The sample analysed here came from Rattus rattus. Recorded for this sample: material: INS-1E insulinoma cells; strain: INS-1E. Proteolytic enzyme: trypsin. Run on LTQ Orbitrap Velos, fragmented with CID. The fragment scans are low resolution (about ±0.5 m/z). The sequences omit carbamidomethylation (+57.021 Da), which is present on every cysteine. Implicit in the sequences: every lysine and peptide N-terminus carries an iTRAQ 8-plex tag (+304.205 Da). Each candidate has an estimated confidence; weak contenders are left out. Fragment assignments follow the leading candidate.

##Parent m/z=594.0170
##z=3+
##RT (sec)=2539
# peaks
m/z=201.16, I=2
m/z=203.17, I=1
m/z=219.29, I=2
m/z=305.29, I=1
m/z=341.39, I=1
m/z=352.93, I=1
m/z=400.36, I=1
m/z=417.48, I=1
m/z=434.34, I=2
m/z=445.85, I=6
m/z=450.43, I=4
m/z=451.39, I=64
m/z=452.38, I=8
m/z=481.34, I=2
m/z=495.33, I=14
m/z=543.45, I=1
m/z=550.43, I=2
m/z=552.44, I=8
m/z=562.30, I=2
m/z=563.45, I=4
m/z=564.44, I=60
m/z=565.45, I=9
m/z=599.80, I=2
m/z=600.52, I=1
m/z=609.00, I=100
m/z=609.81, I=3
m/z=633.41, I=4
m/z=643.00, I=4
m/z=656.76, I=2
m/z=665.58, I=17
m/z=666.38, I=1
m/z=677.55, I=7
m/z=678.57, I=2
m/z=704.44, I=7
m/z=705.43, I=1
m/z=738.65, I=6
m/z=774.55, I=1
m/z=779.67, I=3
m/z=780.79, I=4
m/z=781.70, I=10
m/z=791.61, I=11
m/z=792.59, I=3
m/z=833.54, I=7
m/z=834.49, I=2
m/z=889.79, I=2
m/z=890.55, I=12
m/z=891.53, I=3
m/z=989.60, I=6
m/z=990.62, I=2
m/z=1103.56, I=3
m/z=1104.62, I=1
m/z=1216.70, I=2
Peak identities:
451.39 y1
452.38 y1 isotope
495.33 b7²⁺
552.44 b8²⁺
564.44 y2
565.45 y2 isotope
609.00 b9²⁺
633.41 b3
665.58 b10²⁺
677.55 y3
678.57 y3 isotope
704.44 b4
705.43 b4 isotope
791.61 y4
792.59 y4 isotope
833.54 b5
834.49 b5 isotope
890.55 b6
891.53 b6 isotope
989.60 b7
990.62 b7 isotope
1103.56 b8
1104.62 b8 isotope
1216.70 b9
Proposed peptide: EQAAEGVNLIK
Conf.: 0.99
Mods: only the fixed ones | Formula: C64[13C]14H134N20[15N]2O24 | Calculated mass: 1779.0352 Da | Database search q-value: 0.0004 | Protein match: Mitochondrial ribosomal protein S22 (Mrps22, Q0D2L2) | Protein positions: 318-328 | Residues the ladder does not order: E1-A3